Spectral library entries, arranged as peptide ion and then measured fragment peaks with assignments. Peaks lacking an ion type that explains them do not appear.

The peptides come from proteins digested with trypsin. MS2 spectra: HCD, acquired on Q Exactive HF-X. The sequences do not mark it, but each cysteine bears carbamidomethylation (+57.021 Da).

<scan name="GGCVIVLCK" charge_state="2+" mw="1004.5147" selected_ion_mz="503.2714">
<mz>275.084 632.390 307.148 133.045 420.234 519.303 731.459 147.115 129.104 247.089 130.088 115.052 373.197 374.153 312.231 346.161</mz>
<intensity>1.00 0.98 0.96 0.94 0.70 0.64 0.49 0.36 0.28 0.24 0.17 0.15 0.15 0.15 0.12 0.11</intensity>
<ion>"b3" "y5" "y2" "imm C(cam)" "y3" "y4" "y6" "y1" "y1-H2O" "a3" "y1-NH3" "b2" "internal-CVI" "b4" "internal-VIV" "a4"</ion>
</scan>
Certainty: 0.99

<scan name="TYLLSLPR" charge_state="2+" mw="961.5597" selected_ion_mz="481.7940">
<mz>255.149 237.127 698.465 272.176 585.380 265.122 472.294 175.122 136.078 211.147 249.163 385.261 378.206 199.183 183.152 368.234 254.164 157.111 201.126 227.179 277.159 112.089 158.095 861.537 183.116 314.211 296.198 173.130</mz>
<intensity>1.00 0.97 0.61 0.45 0.44 0.43 0.38 0.20 0.13 0.11 0.09 0.09 0.09 0.06 0.04 0.04 0.04 0.03 0.03 0.03 0.03 0.03 0.03 0.02 0.02 0.01 0.01 0.01</intensity>
<ion>"y2-NH3" "a2" "y6" "y2" "y5" "b2" "y4" "y1" "imm Y" "internal-LP" "internal-YL-CO" "y3" "b3" "internal-LL-CO" "internal-LP-CO" "y3-NH3" "y2-H2O" "y1-H2O" "internal-LS" "internal-LL" "internal-YL" "imm R-NH3" "y1-NH3" "y7" "internal-LS-H2O" "internal-LLS" "internal-LLS-H2O" "internal-LS-CO"</ion>
</scan>
Certainty: 0.99